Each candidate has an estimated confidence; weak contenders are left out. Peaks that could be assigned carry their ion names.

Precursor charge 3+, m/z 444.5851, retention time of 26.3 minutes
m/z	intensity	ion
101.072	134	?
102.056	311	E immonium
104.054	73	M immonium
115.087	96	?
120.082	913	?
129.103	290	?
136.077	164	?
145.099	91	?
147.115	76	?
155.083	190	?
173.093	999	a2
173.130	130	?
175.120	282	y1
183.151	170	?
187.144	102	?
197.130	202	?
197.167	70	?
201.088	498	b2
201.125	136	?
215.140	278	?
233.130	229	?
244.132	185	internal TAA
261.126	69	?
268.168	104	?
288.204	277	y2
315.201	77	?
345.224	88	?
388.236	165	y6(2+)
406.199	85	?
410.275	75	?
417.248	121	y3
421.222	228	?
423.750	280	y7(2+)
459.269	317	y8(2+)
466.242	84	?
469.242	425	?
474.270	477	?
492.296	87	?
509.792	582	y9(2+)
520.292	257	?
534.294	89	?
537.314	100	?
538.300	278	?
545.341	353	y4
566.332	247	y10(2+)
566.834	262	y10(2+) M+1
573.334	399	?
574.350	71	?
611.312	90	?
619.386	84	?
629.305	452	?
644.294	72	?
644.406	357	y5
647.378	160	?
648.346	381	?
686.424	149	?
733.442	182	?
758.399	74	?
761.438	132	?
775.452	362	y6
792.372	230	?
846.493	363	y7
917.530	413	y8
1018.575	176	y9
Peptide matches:
1. AEITAAMVKELR	0.99
Mods: none
Molecular formula: C57H102N16O18S
Theoretical neutral mass: 1330.7279 Da
Mass error: +4.2 ppm
Intensity explained: 44%
Source protein: Elongation factor Ts (tsf, A0A1M6B2X9)
Location: 2-13
Observed mass: 1330.733 Da

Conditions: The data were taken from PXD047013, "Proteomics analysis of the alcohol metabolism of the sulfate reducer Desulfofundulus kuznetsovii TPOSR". The sample analysed here came from Desulfofundulus sp. TPOSR. Recorded for this sample: strain: TPOSR (DSM 110707); genome: GCF_011393055.1; material: cells; treatment: lactate (20 mM) as electron donor; time: mid-exponential phase. Protein digestion was performed with trypsin. For these measurements the instrument was Orbitrap Exploris 480 and fragmentation was done by HCD.